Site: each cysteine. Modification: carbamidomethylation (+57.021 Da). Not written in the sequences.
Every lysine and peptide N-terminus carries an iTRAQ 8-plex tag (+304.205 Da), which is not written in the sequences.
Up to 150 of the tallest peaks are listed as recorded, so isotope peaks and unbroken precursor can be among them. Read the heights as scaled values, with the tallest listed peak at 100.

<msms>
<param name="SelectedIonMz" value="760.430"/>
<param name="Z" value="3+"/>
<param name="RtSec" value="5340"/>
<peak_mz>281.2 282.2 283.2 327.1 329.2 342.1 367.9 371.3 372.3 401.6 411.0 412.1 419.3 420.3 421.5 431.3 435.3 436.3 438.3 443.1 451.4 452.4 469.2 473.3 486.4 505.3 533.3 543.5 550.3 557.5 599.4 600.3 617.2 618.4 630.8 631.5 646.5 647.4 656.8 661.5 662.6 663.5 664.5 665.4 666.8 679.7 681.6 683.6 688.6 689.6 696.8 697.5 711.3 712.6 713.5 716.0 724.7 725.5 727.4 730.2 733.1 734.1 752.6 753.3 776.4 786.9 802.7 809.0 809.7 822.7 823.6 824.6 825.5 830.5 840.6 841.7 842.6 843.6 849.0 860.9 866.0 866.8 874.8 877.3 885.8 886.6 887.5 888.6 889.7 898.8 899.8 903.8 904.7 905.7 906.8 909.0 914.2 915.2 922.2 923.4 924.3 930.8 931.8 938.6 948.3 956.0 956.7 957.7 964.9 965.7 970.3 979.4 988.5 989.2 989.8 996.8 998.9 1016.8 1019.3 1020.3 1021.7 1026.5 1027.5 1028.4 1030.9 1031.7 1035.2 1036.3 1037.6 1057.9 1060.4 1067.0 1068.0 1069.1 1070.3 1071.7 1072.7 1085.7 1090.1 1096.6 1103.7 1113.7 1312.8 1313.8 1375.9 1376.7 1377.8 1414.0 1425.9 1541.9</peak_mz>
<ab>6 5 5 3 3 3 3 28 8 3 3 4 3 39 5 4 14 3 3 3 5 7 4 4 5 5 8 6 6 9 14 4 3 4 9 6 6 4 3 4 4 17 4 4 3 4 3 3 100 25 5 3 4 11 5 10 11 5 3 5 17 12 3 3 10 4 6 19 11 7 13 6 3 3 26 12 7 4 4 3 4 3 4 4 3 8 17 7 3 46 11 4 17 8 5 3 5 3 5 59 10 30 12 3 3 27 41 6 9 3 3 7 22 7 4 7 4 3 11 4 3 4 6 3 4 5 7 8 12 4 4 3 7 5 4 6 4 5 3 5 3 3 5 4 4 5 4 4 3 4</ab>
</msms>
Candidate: DLLRTPLFDQIIDM[Oxidation]LR
Assignment confidence: 0.99
Chemical formula: C95[13C]7H171N26[15N]O29S; Cleavages seen: 9 of 15; Protein match: Delta-1-pyrroline-5-carboxylate synthase (Aldh18a1, A0A8I6AAN3); Position in protein: 623-638
Explained peaks:
420.3  b1
435.3  y3
436.3  y3 isotope
550.3  y4
557.5  b7^2+
663.5  y5
664.5  y5 isotope
688.6  b9^2+
776.4  y6
802.7  b4
887.5  y7-NH3
888.6  y7-NH3 isotope
903.8  b5
904.7  y7
905.7  y7 isotope
923.4  b13^2+
930.8  y15^2+
1113.7  b7
1375.9  b9
1376.7  y11
1377.8  y11 isotope

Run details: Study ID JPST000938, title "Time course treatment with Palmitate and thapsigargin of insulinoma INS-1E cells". Material from Rattus rattus was analysed. Sample details: material: INS-1E insulinoma cells; strain: INS-1E. Protein digestion was performed with trypsin. The mass spectrometer used was LTQ Orbitrap Velos, with CID as the fragmentation method. Expect fragment mass errors of up to 0.5 m/z.